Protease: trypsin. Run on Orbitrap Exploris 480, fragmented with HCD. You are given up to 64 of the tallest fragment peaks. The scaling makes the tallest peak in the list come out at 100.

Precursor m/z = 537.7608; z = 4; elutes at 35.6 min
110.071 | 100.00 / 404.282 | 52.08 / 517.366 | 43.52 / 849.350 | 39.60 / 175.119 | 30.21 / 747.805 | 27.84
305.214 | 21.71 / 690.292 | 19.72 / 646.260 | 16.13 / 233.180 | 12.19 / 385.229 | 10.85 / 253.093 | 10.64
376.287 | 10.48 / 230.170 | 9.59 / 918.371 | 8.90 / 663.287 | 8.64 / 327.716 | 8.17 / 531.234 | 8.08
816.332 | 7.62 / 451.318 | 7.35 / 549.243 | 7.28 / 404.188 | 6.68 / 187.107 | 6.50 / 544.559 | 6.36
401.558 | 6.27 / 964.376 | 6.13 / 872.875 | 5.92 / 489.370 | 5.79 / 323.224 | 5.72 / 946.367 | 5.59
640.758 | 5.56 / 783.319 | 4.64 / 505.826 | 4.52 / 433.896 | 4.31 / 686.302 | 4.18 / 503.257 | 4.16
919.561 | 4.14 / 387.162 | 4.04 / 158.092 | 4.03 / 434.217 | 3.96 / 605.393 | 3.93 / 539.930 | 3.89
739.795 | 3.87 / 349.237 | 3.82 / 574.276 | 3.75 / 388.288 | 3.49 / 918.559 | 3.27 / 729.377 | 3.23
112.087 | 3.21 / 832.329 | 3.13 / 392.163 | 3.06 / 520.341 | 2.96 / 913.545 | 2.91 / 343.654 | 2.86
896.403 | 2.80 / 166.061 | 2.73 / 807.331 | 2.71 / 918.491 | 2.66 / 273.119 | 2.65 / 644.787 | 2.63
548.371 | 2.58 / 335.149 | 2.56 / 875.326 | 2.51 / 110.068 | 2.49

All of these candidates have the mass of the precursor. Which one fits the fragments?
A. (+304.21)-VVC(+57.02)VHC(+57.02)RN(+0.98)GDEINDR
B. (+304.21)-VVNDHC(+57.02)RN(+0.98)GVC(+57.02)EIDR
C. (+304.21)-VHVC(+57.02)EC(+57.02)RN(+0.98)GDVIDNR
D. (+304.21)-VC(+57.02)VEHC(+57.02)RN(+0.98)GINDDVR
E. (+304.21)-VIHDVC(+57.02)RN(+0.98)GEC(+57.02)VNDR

E, peptide (+304.21)-VIHDVC(+57.02)RN(+0.98)GEC(+57.02)VNDR.

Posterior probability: 99%
Matched peaks:
mz,ion
110.071,imm H
112.087,imm R-NH3
158.092,y1-NH3
175.119,y1
253.093,internal HD
273.119,y2-NH3
305.214,intact tag
327.716,b3++
376.287,a1
385.229,b4++
387.162,y3-NH3
404.188,y3
404.282,b1
433.896,b8+++
489.370,a2
503.257,y4
517.366,b2
531.234,internal DVC(+57.02)R
544.559,y13+++
640.758,y10++
646.260,y5-NH3
663.287,y5
690.292,y11++
747.805,y12++
807.331,y13-H2O++
816.332,y13++
832.329,y7-NH3
849.350,y7
872.875,y14++
946.367,y8-H2O
964.376,y8